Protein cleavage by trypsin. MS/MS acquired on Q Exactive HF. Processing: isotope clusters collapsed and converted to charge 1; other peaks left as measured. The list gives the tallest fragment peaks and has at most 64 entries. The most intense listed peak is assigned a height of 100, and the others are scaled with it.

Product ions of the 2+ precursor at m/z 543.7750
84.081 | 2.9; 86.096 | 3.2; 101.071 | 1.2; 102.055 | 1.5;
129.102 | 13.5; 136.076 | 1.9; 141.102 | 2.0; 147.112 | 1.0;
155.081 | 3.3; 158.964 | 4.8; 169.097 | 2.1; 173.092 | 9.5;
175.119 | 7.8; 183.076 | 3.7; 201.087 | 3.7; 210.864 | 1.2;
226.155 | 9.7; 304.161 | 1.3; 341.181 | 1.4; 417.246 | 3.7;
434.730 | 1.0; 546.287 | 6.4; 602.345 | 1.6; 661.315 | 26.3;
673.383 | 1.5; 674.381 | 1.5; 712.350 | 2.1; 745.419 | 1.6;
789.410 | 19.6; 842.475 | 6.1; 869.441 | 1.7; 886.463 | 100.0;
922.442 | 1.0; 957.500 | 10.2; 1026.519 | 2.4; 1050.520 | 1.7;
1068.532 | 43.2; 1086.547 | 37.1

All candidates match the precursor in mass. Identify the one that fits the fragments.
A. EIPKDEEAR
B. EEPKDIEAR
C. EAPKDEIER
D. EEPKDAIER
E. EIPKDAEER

The answer is EAPKDEIER, option C. Looking at matched b and y ions, we get 3 for A, 3 for B, 9 for C, 4 for D and 3 for E.

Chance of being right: 0.99
Peak labels: immonium K-NH3 = 84.081 | immonium L/I = 86.096 | a1 = 102.055 | int AP-CO = 141.102 | int AP = 169.097 | a2 = 173.092 | y1 = 175.119 | b2-H2O = 183.076 | b2 = 201.087 | int PK = 226.155 | y2 = 304.161 | int PKD = 341.181 | y3 = 417.246 | y7-H2O²⁺ = 434.730 | y4 = 546.287 | y5 = 661.315 | int PKDEIE = 712.350 | y6 = 789.410 | y7-NH3 = 869.441 | y7 = 886.463 | y8 = 957.500 | precursor = 1086.547